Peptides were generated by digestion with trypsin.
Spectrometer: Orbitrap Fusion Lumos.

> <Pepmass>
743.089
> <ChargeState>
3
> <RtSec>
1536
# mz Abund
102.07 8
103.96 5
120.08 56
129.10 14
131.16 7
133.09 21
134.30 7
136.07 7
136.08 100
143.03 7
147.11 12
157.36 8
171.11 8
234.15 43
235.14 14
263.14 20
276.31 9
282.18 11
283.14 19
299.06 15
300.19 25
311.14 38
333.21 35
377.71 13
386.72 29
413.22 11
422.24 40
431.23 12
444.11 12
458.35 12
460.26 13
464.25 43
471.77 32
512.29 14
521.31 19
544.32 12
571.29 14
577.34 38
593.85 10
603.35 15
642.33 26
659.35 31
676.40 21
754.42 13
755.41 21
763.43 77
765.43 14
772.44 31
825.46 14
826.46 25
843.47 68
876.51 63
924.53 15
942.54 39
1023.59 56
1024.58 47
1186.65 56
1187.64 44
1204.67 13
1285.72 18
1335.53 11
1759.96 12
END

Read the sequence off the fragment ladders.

With a charge of 3+, the precursor at m/z 743.089 amounts to 2226.245 Da as a neutral molecule.

With water plus a proton (19.018) as the starting point, the y ladder from the C-terminus reads:
y1 147.11: +128.09 = K
y2 234.15: +87.04 = S
y3 333.21: +99.06 = V
y4 464.25: +131.04 = M
y5 577.34: +113.09 = L/I
y6 676.40: +99.06 = V
y7 763.43: +87.03 = S
y8 876.51: +113.08 = L/I
y9 1023.59: +147.08 = F
y10 1186.65: +163.06 = Y
y11 1285.72: +99.07 = V
MH+ minus the last y ion: 941.53 = an unassigned stretch

Starting from a proton (1.007), the b series reads from the N-terminus:
b? 659.35: +658.34 = an unassigned stretch
b? 772.44: +113.09 = L/I
b? 843.47: +71.03 = A
b? 942.54: +99.07 = V
b? 1204.67: +262.13 = a gap (could be V + Y, in either order)

Combined: [gap 658.34]LAVVYFLSVLMVSK. These steps give only the mass of each gap. L stands for leucine or isoleucine, which have the same mass.

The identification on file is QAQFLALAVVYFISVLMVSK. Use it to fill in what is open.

658.34 Da is QAQFLA, whose residues add up to 658.344.
Whole peptide: calculated 2226.249 Da, measured 2226.245.

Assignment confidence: 99%
Fragment matches: 120.08 Imm-F, 129.10 y1-H2O, 136.08 Imm-Y, 147.11 y1, 171.11 AV internal, 234.15 y2, 235.14 VY-CO internal, 263.14 VY internal, 282.18 ISV-H2O internal, 300.19 ISV internal, 311.14 b3-NH3, 333.21 y3, 431.23 SVLM internal, 464.25 y4, 512.29 y9++, 571.29 b5-NH3, 577.34 y5, 642.33 b6-NH3, 659.35 b6, 676.40 y6, 754.42 b7-H2O, 755.41 b7-NH3, 763.43 y7, 772.44 b7, 825.46 b8-H2O, 826.46 b8-NH3, 843.47 b8, 876.51 y8, 924.53 b9-H2O, 942.54 b9, 1023.59 y9, 1024.58 b10-NH3, 1186.65 y10, 1187.64 b11-NH3, 1204.67 b11, 1285.72 y11